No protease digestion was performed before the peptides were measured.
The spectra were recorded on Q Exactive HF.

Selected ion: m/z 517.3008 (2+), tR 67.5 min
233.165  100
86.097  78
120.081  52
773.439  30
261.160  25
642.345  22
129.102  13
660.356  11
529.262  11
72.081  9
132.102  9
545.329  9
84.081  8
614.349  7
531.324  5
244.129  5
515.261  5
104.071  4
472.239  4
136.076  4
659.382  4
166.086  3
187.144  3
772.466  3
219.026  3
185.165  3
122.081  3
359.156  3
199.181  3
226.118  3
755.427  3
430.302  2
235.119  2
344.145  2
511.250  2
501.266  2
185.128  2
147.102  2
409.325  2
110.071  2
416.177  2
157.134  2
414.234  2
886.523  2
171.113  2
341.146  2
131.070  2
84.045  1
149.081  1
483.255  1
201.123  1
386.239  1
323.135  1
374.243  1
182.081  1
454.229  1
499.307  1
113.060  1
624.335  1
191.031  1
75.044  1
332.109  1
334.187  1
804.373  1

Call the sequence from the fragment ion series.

The precursor's neutral mass is 1032.587 Da, given m/z 517.3008 and charge 2+.

y series read C-terminus first; origin at water plus a proton (19.018):
y1 132.102: +113.084 = L/I
y 430.302: +298.200 = an unread stretch
y 545.329: +115.027 = D
y 660.356: +115.027 = D
y 773.439: +113.083 = L/I
y 886.523: +113.084 = L/I
End of the y ladder to MH+: 147.07 = F

The b-ion series, read from the N-terminus, with a start of 1.007 (one proton):
b2 261.160: +260.153 = tentatively F + L/I, order unknown
b3 374.243: +113.083 = L/I

Reading, N- to C-terminus: FLLDD{298.200}L (unresolved stretches are given as masses). I and L are not distinguished.

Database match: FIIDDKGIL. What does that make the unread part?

- KGI: calculated 298.200, observed 298.200
Peptide mass: 1032.586 Da (calculated).

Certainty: high
Explained peaks: a(2)+ at 233.165; imm(L/I) at 86.097; imm(F) at 120.081; y(7)+ at 773.439; b(2)+ at 261.160; y(6)-H2O+ at 642.345; y(6)+ at 660.356; y(1)+ at 132.102; y(5)+ at 545.329; imm(K-NH3) at 84.081; int DK at 244.129; int IDDK at 472.239; int DDK at 359.156; y(7)-H2O+ at 755.427; y(4)+ at 430.302; int IDD at 344.145; int DDKG at 416.177; int DKGI at 414.234; y(8)+ at 886.523; int GI at 171.113; b(3)+ at 374.243